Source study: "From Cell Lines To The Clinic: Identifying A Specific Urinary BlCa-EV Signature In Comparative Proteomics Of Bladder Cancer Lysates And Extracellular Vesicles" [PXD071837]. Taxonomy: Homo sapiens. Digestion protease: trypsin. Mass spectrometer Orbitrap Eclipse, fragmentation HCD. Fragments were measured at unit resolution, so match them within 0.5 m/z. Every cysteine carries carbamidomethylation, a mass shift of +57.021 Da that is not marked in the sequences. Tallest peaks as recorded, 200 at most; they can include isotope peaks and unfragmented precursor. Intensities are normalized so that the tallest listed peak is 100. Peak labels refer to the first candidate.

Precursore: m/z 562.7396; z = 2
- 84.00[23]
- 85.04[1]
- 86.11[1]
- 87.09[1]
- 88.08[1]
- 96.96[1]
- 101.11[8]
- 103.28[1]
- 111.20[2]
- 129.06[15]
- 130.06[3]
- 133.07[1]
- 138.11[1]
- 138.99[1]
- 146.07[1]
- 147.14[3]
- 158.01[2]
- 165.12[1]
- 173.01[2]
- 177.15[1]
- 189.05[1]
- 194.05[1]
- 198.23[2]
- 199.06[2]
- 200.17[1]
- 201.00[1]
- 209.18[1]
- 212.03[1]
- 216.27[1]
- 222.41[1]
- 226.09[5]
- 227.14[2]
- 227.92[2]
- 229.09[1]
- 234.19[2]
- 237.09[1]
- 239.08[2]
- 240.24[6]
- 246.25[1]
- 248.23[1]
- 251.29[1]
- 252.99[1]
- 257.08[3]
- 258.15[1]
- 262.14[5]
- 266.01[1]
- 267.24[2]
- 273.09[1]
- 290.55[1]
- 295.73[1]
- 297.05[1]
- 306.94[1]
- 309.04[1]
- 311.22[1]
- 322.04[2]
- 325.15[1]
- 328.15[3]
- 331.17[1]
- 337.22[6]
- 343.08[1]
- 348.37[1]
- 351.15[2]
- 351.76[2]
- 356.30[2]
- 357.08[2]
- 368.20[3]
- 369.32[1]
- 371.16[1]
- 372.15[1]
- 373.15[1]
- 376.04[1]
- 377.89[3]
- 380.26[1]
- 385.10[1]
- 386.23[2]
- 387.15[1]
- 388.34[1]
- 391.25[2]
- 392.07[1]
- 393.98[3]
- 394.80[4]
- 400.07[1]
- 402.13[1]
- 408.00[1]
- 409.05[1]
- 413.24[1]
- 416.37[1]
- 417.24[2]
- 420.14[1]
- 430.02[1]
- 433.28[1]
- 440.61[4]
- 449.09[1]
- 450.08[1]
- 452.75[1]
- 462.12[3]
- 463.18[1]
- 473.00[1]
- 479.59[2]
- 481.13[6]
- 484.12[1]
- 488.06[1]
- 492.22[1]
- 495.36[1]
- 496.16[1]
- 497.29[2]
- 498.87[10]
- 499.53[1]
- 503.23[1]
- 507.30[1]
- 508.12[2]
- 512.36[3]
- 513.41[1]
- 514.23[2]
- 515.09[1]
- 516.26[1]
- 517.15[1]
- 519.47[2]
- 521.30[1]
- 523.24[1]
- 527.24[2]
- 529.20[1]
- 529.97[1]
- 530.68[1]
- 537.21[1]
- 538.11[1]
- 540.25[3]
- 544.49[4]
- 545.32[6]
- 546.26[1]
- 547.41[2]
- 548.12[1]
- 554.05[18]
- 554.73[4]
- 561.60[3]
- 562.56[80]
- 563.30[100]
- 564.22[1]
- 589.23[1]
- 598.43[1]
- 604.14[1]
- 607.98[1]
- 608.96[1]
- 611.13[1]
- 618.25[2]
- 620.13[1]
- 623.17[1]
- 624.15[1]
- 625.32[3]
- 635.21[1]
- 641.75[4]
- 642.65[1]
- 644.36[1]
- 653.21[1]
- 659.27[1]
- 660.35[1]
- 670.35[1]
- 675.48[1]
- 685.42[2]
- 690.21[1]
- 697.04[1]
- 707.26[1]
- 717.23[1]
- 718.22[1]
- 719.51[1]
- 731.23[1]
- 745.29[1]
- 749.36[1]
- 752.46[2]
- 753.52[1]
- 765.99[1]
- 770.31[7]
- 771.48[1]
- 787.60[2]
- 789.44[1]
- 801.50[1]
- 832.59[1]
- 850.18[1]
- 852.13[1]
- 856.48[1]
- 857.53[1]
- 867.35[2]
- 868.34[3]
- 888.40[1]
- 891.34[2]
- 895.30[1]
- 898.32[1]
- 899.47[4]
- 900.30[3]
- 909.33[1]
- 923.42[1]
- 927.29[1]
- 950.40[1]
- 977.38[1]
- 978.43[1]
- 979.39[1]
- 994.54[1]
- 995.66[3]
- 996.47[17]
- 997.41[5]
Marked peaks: 554.05 p-H2O++, 996.47 y8+, 129.06 y1-H2O+, 498.87 y8++, 101.11 a1+, 770.31 y6+, 481.13 y4+, 337.22 b3-H2O+, 997.41 y8+ M+1, 226.09 b2+, 899.47 y7+, 147.14 y1+, 900.30 y7+ M+1, 393.98 y3+, 891.34 b7+, 234.19 y2+, 198.23 a2+, 209.18 b2-NH3+, 644.36 b5+, 771.48 y6+ M+1, 731.23 b6+
Peptide call: KPEECSCSK
Certainty: 99%
Monoisotopic mass: 1123.4638 Da
Error: +0.8 ppm
Intensity explained: 21%
Backbone bonds with an ion: 7 of 8
Protein match: Extracellular sulfatase Sulf-1 (SULF1, Q8IWU6)
Location: 671-679
Protein's organism: Homo sapiens
Order taken from the database: E4-C5